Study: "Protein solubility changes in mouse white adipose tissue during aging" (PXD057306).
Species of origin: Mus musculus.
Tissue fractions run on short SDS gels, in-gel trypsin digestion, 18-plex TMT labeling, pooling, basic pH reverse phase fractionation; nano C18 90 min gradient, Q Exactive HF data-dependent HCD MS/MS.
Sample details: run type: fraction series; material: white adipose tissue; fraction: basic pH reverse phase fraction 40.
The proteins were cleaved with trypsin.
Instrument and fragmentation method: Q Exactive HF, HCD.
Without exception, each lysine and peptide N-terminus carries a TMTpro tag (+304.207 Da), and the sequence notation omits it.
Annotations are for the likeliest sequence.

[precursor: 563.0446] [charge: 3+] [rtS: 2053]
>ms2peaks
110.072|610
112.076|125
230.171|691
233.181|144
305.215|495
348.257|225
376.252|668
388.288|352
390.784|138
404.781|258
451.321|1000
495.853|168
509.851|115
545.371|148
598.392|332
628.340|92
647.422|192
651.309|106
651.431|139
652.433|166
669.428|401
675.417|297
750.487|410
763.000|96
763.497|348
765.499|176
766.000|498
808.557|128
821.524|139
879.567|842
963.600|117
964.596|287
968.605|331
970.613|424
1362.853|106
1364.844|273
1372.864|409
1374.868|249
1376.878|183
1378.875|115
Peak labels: 305.215 [whole tag], 348.257 [a1], 376.252 [b1], 404.781 [b2++], 451.321 [y1], 509.851 [b4++], 545.371 [b5++], 598.392 [y2], 669.428 [y3], 808.557 [b2], 879.567 [y5]
Call: AKPIAFK, probability 99%
PTMs: only the fixed ones; Precursor mass error: +6.3 ppm; Share of listed intensity explained: 38%; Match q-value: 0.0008; Source protein: Interferon gamma inducible protein 47 (Ifi47, Q99M59); Protein positions: 200-206; Species: Mus musculus; Order not shown by the fragments: P3-I4